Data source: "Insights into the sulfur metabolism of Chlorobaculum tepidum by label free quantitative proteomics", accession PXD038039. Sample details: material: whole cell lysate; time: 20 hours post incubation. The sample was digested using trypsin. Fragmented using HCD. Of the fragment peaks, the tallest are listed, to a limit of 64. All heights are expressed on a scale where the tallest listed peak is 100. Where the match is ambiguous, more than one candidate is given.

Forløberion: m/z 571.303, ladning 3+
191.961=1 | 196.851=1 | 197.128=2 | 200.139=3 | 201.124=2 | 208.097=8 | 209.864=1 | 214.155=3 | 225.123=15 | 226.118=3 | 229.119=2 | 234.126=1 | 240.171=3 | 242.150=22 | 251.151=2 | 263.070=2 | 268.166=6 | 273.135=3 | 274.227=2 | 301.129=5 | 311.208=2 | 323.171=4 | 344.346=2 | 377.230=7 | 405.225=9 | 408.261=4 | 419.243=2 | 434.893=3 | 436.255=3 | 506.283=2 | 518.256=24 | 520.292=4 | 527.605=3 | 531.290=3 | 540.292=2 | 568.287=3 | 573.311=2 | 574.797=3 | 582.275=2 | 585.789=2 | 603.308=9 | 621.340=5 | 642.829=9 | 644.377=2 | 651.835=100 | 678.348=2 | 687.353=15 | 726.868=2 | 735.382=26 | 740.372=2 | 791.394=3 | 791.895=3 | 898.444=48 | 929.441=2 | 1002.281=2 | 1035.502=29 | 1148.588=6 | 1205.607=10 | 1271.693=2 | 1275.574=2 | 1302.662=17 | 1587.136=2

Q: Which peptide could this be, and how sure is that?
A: IQPAPGLHYNTTMLR (99%)

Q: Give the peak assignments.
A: [(214.155, "a2"), (225.123, "b2-NH3"), (226.118, "int(QP)"), (242.150, "b2"), (251.151, "int(LH)"), (268.166, "int(PGL)"), (273.135, "int(HY-CO)"), (301.129, "int(HY)"), (311.208, "a3"), (323.171, "int(PAPG)"), (405.225, "int(PGLH)"), (419.243, "y3"), (436.255, "int(PAPGL)"), (518.256, "y8 2+"), (520.292, "y4"), (568.287, "int(PGLHY)"), (573.311, "int(PAPGLH)"), (574.797, "y9 2+"), (603.308, "y10 2+"), (621.340, "y5"), (642.829, "y11-H2O 2+"), (651.835, "y11 2+"), (678.348, "y12-H2O 2+"), (687.353, "y12 2+"), (726.868, "y13-H2O 2+"), (735.382, "y6"), (791.394, "y14-NH3 2+"), (791.895, "y14-NH3 2+ isotope"), (898.444, "y7"), (1035.502, "y8"), (1148.588, "y9"), (1205.607, "y10"), (1302.662, "y11")]

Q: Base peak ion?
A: The peak at m/z 651.835 is assigned to y11 2+, which represents the last 11 residues (PGLHYNTTMLR), charge 2+.

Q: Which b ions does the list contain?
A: b2.